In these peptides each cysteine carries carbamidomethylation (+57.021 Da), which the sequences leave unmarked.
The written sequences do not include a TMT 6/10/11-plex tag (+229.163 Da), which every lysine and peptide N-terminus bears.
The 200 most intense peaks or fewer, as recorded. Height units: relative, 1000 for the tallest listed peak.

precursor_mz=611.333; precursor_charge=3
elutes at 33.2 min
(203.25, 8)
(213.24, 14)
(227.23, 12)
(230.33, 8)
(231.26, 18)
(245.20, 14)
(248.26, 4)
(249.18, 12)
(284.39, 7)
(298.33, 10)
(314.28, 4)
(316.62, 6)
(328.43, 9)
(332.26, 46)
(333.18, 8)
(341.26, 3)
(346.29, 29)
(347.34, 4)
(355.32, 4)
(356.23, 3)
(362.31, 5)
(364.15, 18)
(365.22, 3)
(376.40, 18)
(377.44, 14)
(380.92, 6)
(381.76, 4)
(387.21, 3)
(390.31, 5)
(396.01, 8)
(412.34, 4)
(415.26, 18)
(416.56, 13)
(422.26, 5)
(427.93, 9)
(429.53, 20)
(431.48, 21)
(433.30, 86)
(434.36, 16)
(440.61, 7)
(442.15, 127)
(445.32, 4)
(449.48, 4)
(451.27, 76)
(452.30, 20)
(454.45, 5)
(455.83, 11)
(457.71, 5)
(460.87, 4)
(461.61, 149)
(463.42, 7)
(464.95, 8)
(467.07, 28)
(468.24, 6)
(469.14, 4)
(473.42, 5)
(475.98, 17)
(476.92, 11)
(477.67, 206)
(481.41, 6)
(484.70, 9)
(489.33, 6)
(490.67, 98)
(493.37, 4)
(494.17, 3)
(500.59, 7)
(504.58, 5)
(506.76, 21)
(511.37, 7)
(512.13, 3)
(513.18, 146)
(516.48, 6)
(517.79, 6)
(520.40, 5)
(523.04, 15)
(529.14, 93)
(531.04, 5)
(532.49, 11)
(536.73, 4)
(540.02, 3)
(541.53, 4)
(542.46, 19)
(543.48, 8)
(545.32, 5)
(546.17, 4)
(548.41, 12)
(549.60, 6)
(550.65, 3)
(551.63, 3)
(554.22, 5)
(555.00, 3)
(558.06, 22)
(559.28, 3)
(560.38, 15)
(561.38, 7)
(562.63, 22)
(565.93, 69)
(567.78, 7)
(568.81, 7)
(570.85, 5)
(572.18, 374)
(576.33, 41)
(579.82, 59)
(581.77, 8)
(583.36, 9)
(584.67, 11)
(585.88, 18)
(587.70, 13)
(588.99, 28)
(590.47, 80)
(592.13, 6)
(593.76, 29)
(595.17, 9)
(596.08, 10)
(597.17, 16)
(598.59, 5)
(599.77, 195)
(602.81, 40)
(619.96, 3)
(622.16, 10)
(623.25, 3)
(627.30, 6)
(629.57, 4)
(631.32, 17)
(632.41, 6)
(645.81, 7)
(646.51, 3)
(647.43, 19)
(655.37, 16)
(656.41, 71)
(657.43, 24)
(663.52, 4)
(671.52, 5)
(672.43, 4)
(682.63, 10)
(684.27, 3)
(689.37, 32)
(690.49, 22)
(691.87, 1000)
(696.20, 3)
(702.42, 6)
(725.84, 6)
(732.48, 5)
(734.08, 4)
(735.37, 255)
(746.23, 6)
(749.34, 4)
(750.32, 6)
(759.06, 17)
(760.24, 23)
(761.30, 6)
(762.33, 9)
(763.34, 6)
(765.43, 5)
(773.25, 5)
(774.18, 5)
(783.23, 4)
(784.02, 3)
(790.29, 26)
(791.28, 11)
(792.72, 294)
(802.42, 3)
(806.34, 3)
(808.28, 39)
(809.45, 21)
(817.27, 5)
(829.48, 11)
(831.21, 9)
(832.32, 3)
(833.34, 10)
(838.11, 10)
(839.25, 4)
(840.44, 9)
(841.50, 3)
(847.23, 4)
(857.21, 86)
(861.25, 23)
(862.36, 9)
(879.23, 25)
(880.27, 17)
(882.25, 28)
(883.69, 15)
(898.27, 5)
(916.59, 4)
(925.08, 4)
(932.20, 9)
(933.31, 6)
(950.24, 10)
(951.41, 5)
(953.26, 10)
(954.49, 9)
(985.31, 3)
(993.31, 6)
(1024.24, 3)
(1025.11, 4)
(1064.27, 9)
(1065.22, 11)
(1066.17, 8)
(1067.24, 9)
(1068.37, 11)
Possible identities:
1) AQLGGPEAAKSDET (confidence 99%)
Molecular formula: C72[13C]8H132N18[15N]2O28; Calculated monoisotopic mass: 1830.9729 Da; Bond coverage: 7 of 13; From protein: Heat shock protein beta-1 (HSPB1, P04792); Protein positions: 189-202; Species: Homo sapiens; Order taken from the database: A1-G5, P6-E7, S11-D12
Ions assigned:
* 346.29 = y3-H2O
* 442.15 = b7(2+)
* 451.27 = y4
* 452.30 = y4 M+1
* 477.67 = b8(2+)
* 513.18 = b9(2+)
* 588.99 = y9(2+)
* 656.41 = b5
* 657.43 = b5 M+1
* 691.87 = b10(2+)
* 735.37 = b11(2+) or b6-H2O
* 792.72 = b12(2+)
* 808.28 = y5
* 809.45 = y5 M+1
* 857.21 = b13(2+)

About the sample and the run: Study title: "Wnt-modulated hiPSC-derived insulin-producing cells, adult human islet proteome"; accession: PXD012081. Sample species: Homo sapiens. Experimental condition: run type: fraction series; material: hiPSC-derived pancreatic endocrine cells and adult pancreatic islets (mixed in TMT pool); extract: basic pH reversed-phase peptide fraction. The protease here was trypsin. Setup: Orbitrap Fusion, CID. Expect fragment mass errors of up to 0.5 m/z.